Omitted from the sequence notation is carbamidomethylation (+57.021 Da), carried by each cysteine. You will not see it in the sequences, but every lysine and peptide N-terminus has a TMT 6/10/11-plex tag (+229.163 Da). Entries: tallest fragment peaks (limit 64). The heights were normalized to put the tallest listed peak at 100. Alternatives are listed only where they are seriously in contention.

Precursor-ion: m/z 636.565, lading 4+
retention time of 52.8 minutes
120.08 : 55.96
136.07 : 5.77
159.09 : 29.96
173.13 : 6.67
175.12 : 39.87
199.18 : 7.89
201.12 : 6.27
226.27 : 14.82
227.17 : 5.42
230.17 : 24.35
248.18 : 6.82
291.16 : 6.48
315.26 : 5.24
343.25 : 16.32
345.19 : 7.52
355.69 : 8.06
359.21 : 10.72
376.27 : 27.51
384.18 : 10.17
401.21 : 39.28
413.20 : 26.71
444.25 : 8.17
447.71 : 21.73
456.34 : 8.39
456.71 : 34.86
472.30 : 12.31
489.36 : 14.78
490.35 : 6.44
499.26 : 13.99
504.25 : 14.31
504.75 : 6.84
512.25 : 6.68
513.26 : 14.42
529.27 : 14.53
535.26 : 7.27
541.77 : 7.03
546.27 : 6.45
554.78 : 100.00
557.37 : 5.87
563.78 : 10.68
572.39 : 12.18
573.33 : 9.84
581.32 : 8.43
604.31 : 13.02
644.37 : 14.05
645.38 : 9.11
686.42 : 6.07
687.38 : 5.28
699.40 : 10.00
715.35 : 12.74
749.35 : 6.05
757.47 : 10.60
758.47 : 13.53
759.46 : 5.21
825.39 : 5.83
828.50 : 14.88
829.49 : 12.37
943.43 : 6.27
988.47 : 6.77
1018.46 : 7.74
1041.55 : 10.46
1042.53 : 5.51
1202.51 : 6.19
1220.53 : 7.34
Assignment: DVHEDSLTVVFENNWQPER (99%)
Bonds covered: 12 of 18
Source protein: RNA-binding protein FXR1 (FXR1, P51114)
Residues: 22-40
Organism: Homo sapiens
Precursor neutral mass: 2542.231 Da
Order not fixed by the main ion series: V2-H3, V9-E12, P17-E18
Fragment annotation:
175.12 → y1
401.21 → y3
529.27 → y4
715.35 → y5
943.43 → y7
345.19 → b1
581.32 → b3
291.16 → b3(2+)
355.69 → b4(2+)
825.39 → b5
413.20 → b5(2+)
456.71 → b6(2+)
513.26 → b7(2+)
563.78 → b8(2+)
384.18 → y3-NH3
512.25 → y4-NH3
1202.51 → y9-NH3
447.71 → b6-H2O(2+)
504.25 → b7-H2O(2+)
554.78 → b8-H2O(2+)
604.31 → b9-H2O(2+)
173.13 → internal SL-CO
201.12 → internal SL
120.08 → imm(F)
159.09 → imm(W)
230.17 → tag ion

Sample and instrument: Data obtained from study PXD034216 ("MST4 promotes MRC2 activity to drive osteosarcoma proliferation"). The biological material was derived from Homo sapiens. Sample details: strain: SaOS-2; material: osteosarcoma cells; tmt mix: MST4 overexpression and empty vector control, three replicates each. Protease used: trypsin. MS instrument: Orbitrap Fusion | fragmentation: HCD.